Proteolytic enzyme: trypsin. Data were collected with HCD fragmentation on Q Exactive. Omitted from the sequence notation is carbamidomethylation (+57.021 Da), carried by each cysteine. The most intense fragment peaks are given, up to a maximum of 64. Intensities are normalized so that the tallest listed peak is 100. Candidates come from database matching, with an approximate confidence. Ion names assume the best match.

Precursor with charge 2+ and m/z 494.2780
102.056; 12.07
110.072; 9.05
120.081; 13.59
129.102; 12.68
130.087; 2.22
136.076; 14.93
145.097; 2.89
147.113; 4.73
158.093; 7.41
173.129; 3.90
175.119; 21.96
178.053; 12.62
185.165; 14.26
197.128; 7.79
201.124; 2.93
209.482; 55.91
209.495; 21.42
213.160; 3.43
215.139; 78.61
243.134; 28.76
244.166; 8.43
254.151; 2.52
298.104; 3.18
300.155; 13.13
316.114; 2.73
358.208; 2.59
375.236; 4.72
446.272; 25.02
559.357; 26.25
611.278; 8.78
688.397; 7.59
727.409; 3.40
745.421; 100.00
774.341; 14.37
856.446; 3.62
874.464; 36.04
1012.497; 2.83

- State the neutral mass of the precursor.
  With 1.00728 as the proton mass, (m/z − 1.00728) × 2 = 986.541 Da.

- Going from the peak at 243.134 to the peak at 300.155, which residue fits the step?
  A residue mass of 57.021, that of glycine (G), matches the observed gap of 57.021.

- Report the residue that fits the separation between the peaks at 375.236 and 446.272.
  gap=71.036; residue=alanine (A); residue mass=71.037

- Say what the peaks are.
  175.119 -> y1 +R; 375.236 -> y3 +SL; 446.272 -> y4 +A; 559.357 -> y5 +L; 688.397 -> y6 +E; 745.421 -> y7 +G; 874.464 -> y8 +E; 243.134 -> b2 +LE; 300.155 -> b3 +G; 158.093 -> y1-NH3; 358.208 -> y3-NH3; 727.409 -> y7-H2O; 856.446 -> y8-H2O; 215.139 -> a2; 173.129 -> SL-CO internal; 201.124 -> SL internal; 298.104 -> EGE-H2O internal; 316.114 -> EGE internal; 102.056 -> immonium E

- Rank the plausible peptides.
  #1 LEGELASLR | 99%

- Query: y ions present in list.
  y1, y3, y4, y5, y6, y7 and y8.